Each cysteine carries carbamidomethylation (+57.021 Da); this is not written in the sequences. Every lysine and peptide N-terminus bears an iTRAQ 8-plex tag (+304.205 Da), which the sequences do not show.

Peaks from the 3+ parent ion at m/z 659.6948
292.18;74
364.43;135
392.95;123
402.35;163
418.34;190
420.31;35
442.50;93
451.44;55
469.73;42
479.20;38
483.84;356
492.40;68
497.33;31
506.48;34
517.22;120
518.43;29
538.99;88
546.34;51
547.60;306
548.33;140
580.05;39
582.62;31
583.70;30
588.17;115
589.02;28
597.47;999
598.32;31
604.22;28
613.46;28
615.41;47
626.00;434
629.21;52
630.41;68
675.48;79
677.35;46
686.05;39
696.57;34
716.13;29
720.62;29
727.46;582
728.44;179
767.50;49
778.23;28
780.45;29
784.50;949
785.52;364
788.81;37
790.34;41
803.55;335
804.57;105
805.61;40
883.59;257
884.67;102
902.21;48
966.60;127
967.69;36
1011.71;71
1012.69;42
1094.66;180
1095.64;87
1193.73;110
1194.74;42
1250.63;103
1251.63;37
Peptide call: IEQQYQVGPLDLNR
Confidence: high
Modifications: only the fixed ones
Calculated mass: 1976.0634 Da
Error: -0.4 ppm
Intensity explained: 82%
Cleavages seen: 12 of 13
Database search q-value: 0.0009
Order taken from the database: L12-N13
Labelled peaks: 364.43 y6²⁺; 392.95 y7²⁺; 402.35 y3; 418.34 b1; 442.50 y8²⁺; 483.84 b5²⁺; 506.48 y9²⁺; 517.22 y4; 588.17 y10²⁺; 597.47 b7²⁺; 613.46 y5-NH3; 626.00 b8²⁺; 630.41 y5; 675.48 b3; 716.13 y12²⁺; 727.46 y6; 728.44 y6 13C; 767.50 y7-NH3; 780.45 y13²⁺; 784.50 y7; 785.52 y7 13C; 803.55 b4; 804.57 b4 13C; 883.59 y8; 884.67 y8 13C; 902.21 b13²⁺; 966.60 b5; 967.69 b5 13C; 1011.71 y9; 1012.69 y9 13C; 1094.66 b6; 1095.64 b6 13C; 1193.73 b7; 1194.74 b7 13C; 1250.63 b8; 1251.63 b8 13C

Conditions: This sample is of Rattus rattus origin. Recorded for this sample: material: INS-1E insulinoma cells; strain: INS-1E. enzyme=trypsin. Run on LTQ Orbitrap Velos, fragmented with CID. Low-resolution MS/MS; allow 0.5 m/z on fragment masses.